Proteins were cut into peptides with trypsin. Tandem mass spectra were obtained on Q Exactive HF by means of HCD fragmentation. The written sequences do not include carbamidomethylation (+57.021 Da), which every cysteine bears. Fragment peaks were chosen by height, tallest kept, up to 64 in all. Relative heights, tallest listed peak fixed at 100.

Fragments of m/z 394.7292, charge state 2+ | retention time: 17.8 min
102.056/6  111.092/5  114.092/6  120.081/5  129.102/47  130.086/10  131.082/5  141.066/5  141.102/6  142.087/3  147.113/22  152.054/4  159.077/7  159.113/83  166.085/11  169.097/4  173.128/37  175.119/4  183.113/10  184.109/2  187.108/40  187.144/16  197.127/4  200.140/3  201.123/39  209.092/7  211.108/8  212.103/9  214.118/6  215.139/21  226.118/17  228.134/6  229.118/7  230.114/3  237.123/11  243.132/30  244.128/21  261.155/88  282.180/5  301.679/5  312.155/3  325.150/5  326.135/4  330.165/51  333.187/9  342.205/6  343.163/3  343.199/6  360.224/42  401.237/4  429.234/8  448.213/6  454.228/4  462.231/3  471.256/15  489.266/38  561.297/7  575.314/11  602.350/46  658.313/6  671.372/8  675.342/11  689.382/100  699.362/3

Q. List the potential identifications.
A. VSLEVNK, probability 99%

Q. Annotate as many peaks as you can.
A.
102.056  imm. E
129.102  y1-H2O
130.086  y1-NH3
147.113  y1
159.113  a2
169.097  b2-H2O
173.128  internal SL-CO
183.113  internal SL-H2O
187.108  b2
201.123  internal SL
211.108  internal EV-H2O
214.118  internal VN
215.139  internal LE-CO
229.118  internal EV
243.132  internal LE
244.128  y2-NH3
261.155  y2
282.180  b3-H2O
301.679  y5(2+)
312.155  internal SLE-H2O
325.150  internal EVN-H2O
330.165  internal SLE
342.205  internal LEV
343.163  internal EVN
343.199  y3-NH3
360.224  y3
401.237  a4
429.234  b4
471.256  y4-H2O
489.266  y4
602.350  y5
671.372  y6-H2O
689.382  y6

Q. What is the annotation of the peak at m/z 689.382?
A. It is y6 at m/z 689.382: the last 6 residues (SLEVNK), charge 1+.